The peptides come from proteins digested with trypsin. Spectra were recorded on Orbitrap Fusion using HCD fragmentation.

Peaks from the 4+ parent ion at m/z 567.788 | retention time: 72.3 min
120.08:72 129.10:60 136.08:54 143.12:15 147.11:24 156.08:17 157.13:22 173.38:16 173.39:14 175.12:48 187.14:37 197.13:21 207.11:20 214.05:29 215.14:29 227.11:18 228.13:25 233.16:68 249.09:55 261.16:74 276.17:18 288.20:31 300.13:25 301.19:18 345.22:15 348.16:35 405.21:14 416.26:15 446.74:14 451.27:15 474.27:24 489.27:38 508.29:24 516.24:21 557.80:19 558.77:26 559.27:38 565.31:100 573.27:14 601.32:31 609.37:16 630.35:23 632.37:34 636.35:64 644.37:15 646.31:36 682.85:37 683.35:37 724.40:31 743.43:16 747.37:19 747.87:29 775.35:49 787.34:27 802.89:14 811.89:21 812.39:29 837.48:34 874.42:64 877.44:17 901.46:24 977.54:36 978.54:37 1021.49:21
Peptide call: FKELQEEYSHPHLETVGPK
Estimated confidence: firm
Other contenders: none found
PTMs: none | Elemental formula: C103H154N26O32 | Calculated mass: 2267.1222 Da | Share of listed intensity explained: 33% | Cleavages seen: 12 of 18 | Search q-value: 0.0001 | Observed mass: 2267.123 Da | Residues whose order the peaks leave open: F1-K2, L4-Q5, P11-H12, E14-V16, G17-P18
Peak assignments: y1 147.11; y3 301.19; y6 630.35; y7 743.43; y9 977.54; y9²⁺ 489.27; y10²⁺ 557.80; y11²⁺ 601.32; y12²⁺ 682.85; y13²⁺ 747.37; y14²⁺ 811.89; b2 276.17; b3 405.21; y1-H2O 129.10; y14-H2O²⁺ 802.89; immonium F 120.08; immonium Y 136.08; y12²⁺ iso1 683.35; y13²⁺ iso1 747.87; y14²⁺ iso1 812.39; y9 iso1 978.54